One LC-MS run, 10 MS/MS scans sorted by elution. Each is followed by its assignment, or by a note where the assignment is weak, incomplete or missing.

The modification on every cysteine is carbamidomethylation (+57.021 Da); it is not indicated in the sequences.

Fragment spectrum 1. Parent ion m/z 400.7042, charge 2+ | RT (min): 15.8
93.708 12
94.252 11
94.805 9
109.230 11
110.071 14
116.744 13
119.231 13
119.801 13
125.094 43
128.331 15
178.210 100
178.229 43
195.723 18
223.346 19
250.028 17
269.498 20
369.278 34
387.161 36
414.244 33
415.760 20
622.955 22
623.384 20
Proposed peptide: none found

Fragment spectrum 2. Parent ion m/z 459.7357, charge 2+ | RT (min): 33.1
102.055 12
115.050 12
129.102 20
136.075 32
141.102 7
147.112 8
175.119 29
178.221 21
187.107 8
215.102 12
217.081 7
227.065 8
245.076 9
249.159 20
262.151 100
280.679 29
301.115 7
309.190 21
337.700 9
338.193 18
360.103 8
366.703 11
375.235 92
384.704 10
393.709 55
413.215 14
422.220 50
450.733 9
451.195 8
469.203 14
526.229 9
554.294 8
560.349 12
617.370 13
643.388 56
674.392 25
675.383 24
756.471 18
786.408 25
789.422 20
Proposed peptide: no peptide assigned

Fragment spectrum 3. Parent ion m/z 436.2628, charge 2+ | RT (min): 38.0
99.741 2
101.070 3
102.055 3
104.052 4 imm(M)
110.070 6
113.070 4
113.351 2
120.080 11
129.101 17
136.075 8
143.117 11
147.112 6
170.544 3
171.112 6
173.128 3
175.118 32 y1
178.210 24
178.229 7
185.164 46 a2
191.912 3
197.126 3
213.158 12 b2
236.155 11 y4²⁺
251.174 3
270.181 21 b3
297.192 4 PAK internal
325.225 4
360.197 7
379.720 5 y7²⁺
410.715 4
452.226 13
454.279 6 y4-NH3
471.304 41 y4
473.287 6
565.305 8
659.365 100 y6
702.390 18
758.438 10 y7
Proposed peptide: LVGMPAKR
Posterior probability: 0.75

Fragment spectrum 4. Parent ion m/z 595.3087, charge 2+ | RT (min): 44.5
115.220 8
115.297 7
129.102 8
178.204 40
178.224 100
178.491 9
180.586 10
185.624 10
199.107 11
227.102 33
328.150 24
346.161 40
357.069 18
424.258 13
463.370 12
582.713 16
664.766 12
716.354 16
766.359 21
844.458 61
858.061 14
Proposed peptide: no reliable match

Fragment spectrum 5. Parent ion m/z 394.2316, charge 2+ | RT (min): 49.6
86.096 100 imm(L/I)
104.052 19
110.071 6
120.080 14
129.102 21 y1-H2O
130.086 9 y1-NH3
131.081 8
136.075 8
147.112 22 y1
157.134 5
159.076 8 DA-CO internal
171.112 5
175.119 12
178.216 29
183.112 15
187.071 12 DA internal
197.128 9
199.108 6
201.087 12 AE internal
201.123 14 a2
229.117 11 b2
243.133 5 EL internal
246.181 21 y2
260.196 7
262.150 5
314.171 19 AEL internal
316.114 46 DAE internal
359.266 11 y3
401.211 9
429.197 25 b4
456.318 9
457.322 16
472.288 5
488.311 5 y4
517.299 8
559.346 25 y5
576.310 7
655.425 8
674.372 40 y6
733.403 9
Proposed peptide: LDAELVK
Posterior probability: 0.95

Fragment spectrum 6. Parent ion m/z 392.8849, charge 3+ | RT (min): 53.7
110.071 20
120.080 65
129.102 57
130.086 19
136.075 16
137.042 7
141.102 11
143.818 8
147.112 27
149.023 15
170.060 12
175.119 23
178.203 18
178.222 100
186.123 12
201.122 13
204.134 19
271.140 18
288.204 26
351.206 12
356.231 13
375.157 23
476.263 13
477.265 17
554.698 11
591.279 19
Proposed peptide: unknown

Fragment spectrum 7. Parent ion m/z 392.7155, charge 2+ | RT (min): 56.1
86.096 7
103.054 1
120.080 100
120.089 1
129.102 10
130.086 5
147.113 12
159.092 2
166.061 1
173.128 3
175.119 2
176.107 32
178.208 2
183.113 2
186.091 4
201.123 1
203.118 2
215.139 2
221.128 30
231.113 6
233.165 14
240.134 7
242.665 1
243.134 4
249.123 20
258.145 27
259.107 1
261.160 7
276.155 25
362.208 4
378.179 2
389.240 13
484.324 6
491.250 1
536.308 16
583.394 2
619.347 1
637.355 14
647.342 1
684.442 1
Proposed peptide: unknown

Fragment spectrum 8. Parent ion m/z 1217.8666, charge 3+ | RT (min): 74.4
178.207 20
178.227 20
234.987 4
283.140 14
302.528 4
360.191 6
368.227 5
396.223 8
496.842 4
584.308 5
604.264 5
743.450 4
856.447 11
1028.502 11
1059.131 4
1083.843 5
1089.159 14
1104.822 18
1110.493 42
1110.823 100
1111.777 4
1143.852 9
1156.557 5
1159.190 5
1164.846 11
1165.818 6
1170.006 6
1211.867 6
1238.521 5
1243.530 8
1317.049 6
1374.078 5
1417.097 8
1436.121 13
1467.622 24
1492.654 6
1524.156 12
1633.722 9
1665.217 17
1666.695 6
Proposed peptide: not identified

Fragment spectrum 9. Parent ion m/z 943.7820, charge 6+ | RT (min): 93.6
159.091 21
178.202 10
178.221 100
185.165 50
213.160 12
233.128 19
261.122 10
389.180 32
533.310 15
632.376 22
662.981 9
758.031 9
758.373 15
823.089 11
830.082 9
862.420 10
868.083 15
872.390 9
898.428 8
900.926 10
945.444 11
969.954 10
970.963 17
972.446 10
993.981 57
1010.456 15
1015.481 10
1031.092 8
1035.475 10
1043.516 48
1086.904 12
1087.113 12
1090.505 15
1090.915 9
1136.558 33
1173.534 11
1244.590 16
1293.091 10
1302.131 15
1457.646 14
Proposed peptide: not identified

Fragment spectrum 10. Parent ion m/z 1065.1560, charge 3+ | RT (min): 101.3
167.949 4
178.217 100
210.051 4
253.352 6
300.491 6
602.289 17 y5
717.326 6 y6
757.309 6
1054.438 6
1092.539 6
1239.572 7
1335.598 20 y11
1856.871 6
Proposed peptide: STFFNVLTNSQASAENFPFCTIDPNESR
Posterior probability: 0.60

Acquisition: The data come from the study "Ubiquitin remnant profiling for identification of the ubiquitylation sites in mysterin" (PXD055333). The specimen is from Homo sapiens. Enzyme: trypsin. The mass spectrometer used was Orbitrap Fusion Lumos, with HCD as the fragmentation method.